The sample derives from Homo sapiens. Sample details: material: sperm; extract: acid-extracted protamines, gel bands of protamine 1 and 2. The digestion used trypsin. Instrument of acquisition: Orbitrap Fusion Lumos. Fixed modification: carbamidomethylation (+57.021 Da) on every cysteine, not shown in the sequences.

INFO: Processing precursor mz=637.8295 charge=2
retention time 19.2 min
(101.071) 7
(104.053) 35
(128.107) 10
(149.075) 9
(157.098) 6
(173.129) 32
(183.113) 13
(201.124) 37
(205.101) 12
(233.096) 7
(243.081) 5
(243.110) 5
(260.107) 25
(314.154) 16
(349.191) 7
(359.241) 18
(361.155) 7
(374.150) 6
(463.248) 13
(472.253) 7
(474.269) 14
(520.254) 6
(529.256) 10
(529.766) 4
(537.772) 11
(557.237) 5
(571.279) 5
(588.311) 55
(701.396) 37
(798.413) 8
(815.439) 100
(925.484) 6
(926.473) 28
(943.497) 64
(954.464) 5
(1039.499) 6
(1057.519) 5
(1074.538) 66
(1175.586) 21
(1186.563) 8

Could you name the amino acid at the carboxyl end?
Alanine [A].

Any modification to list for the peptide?
Negative.

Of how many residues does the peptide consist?
Residue count: 11.

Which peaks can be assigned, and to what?
359.241: y3, 474.269: y4, 588.311: y5, 701.396: y6, 815.439: y7, 943.497: y8, 472.253: y8++, 1074.538: y9, 537.772: y9++, 1175.586: y10, 201.124: b2, 571.279: y5-NH3, 798.413: y7-NH3, 925.484: y8-H2O, 926.473: y8-NH3, 463.248: y8-H2O++, 1057.519: y9-NH3, 529.256: y9-NH3++, 183.113: b2-H2O, 314.154: b3-H2O, 557.237: b5-NH3, 173.129: a2, 205.101: internal-TM-CO, 233.096: internal-TM, 243.110: internal-QN, 260.107: internal-MQ, 361.155: internal-TMQ, 374.150: internal-MQN, 101.071: imm. Q, 104.053: imm. M

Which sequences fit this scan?
#1 VTMQNLNDRLA - near certain